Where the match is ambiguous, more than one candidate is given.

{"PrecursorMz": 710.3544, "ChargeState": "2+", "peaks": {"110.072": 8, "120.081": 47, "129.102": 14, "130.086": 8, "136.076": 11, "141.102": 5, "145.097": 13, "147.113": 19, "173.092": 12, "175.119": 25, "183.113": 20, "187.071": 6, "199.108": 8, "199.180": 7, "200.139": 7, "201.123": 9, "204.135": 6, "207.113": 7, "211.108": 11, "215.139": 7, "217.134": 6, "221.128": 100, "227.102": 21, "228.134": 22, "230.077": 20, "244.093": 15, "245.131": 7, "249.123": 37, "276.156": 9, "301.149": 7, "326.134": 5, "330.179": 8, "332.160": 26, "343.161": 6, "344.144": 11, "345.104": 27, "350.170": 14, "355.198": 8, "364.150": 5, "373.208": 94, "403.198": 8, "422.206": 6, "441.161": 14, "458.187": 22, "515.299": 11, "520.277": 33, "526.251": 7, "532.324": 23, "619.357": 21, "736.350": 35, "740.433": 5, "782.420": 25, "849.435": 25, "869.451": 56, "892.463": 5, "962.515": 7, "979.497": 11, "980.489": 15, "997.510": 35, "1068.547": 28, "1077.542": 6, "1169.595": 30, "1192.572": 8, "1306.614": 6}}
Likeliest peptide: INDDLISEFPEK
Probability correct: 0.99
Modified residues: none
Formula: C63H98N14O23
Error: +0.9 ppm
Intensity explained: 39%
Bonds covered: 10 of 11
Order not fixed by the main ion series: S7-E8
Fragment ions:
  120.081 immonium F
  129.102 y1-H2O
  130.086 y1-NH3
  147.113 y1
  200.139 a2
  211.108 b2-NH3
  228.134 b2
  276.156 y2
  326.134 b3-NH3
  343.161 b3
  344.144 int. DDL
  345.104 int. NDD
  355.198 y3-H2O
  364.150 int. SEF
  373.208 y3
  441.161 b4-NH3
  458.187 b4
  520.277 y4
  736.350 y6
  849.435 y7
  962.515 y8
  1077.542 y9
  1192.572 y10
  1306.614 y11

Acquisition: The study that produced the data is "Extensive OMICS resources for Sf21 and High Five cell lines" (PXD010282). The study covers Spodoptera frugiperda and Trichoplusia ni. Experimental condition: strain: Sf21; material: cells; extract: tryptic peptides, high pH reversed-phase prefractionated; method: MaxQuant Andromeda peak list, HCD FTMS. The peptides come from proteins digested with trypsin. Charge deconvolution was applied to those fragments whose charge was readable.